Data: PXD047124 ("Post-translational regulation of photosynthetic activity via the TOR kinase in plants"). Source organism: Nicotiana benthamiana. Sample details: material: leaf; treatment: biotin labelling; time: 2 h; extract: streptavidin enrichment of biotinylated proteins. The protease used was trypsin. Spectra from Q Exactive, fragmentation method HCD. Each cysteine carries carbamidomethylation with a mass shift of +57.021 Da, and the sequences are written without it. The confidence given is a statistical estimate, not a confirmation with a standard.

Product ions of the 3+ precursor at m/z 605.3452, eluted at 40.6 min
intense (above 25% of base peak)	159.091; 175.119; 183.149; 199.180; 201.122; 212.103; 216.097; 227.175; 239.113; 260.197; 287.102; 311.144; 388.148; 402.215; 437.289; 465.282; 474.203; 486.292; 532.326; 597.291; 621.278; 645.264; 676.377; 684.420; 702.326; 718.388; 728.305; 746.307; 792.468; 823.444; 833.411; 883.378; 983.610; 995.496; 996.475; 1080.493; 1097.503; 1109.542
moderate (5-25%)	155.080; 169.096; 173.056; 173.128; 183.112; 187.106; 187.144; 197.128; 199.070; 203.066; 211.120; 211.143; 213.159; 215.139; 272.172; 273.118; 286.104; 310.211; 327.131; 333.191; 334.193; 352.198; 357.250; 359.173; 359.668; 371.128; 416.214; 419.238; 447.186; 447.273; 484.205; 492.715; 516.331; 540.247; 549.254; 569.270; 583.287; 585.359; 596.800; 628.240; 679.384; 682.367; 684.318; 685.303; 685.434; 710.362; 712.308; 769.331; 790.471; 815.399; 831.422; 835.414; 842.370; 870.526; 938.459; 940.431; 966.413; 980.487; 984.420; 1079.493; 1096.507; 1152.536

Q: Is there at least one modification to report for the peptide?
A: Reportable modification: yes; oxidation on M5.

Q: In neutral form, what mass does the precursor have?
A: Computed: 1813.014 Da. Method: (m/z − 1.00728) × 3.

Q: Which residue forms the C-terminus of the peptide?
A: K = lysine.

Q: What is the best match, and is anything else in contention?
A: YRPGM(+15.99)PILSVVVPEIK (prob. 99%)

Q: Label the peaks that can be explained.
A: 260.197 is y2, 311.144 is b5(2+), 359.668 is b6(2+), 416.214 is b7(2+), 486.292 is y4, 585.359 is y5, 621.278 is b5, 684.420 is y6, 831.422 is b7, 870.526 is y8, 983.610 is y9
Likely interfering peptide: RVFISDDFDGELFPR [z=3] - 175.119 is y1, 272.172 is y2, 419.238 is y3, 516.331 is b4, 532.326 is y4, 718.388 is b6, 833.411 is b7